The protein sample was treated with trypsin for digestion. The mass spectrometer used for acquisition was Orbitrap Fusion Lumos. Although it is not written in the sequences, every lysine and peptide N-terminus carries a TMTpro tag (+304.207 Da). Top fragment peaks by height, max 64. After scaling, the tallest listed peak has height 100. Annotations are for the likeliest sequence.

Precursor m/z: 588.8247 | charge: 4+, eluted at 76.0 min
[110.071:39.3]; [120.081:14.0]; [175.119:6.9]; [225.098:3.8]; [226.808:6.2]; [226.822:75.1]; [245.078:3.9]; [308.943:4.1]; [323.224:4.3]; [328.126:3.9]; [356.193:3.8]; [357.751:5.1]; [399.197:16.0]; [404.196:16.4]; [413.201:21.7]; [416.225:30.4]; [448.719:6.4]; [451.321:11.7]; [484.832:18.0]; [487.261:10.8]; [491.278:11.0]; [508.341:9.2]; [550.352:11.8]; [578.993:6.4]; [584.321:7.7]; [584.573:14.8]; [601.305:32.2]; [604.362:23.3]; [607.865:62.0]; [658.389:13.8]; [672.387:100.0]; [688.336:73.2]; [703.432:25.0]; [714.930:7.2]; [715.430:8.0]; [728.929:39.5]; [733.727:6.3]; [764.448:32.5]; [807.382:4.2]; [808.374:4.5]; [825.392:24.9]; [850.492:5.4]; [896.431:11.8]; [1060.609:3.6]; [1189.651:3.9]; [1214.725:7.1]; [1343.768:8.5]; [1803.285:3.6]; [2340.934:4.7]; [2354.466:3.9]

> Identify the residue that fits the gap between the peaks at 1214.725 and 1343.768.
It works out to 129.043, which fits glutamate (E) (residue mass 129.043).

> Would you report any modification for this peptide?
None to report.

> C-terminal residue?
R, that is, arginine.

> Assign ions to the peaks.
175.119 y1 | 416.225 y4 | 487.261 y5 | 601.305 y6 | 688.336 y7 | 825.392 y8 | 413.201 y8(2+) | 896.431 y9 | 448.719 y9(2+) | 484.832 b6(2+) | 550.352 b7(2+) | 1214.725 b8 | 607.865 b8(2+) | 1343.768 b9 | 672.387 b9(2+) | 728.929 b10(2+) | 764.448 b11(2+) | 399.197 y4-NH3 | 807.382 y8-H2O | 808.374 y8-NH3 | 404.196 y8-H2O(2+) | 584.321 precursor-H2O(4+) | 584.573 precursor-NH3(4+) | 225.098 int HS | 245.078 int DE | 110.071 H immonium

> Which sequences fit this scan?
RPALILMDELAHSNAPGSR, very high, 99%

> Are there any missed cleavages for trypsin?
No missed sites.

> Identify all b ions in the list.
b6, b7, b8, b9, b10 and b11.

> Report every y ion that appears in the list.
y1, y4, y5, y6, y7, y8 and y9.